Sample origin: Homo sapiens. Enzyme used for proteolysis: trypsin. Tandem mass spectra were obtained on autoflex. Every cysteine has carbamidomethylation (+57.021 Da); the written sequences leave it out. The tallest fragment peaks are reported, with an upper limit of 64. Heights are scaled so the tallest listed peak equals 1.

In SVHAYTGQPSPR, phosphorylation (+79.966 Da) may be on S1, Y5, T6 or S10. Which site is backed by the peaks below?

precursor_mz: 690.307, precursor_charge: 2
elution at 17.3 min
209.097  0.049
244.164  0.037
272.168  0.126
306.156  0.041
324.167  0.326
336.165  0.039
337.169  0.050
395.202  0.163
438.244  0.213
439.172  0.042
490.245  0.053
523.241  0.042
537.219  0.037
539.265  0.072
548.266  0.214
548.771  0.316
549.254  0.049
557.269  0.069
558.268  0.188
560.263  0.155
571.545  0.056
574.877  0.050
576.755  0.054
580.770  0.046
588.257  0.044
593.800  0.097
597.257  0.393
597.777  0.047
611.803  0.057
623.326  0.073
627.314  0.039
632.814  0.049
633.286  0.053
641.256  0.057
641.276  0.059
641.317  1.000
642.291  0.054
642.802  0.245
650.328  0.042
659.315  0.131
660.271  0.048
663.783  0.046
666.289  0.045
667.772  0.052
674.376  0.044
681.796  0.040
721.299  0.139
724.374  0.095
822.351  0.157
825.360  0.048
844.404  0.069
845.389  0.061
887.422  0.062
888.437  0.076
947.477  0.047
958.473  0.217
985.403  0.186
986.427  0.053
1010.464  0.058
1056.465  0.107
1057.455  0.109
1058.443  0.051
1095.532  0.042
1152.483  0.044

Site = S10; peptide = SVHAYTGQPS(+79.97)PR. Judged by b6 at 659.315, y6 at 721.299 and b8 at 844.404, the fit is to S10 and not to T6. What is seen for b5 at 558.268, y6 at 721.299 and y7 at 822.351 fits S10 and does not fit Y5. A fit to b3 at 324.167, b5 at 558.268 and y10(2+) at 597.257 is obtained with S10 and not with S1.

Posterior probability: 99%
Matched peaks: 272.17 -> y2; 306.16 -> b3-18; 324.17 -> b3; 395.20 -> b4; 438.24 -> y4-98; 439.17 -> y3; 548.27 -> y10-98(2+); 558.27 -> b5; 588.26 -> y10-18(2+); 597.26 -> y10(2+); 623.33 -> y6-98; 641.32 -> precursor-98(2+); 659.32 -> b6; 681.80 -> precursor-17(2+); 721.30 -> y6; 724.37 -> y7-98; 822.35 -> y7; 844.40 -> b8; 887.42 -> y8-98; 958.47 -> y9-98; 985.40 -> y8; 1010.46 -> b10-98; 1056.47 -> y9; 1095.53 -> y10-98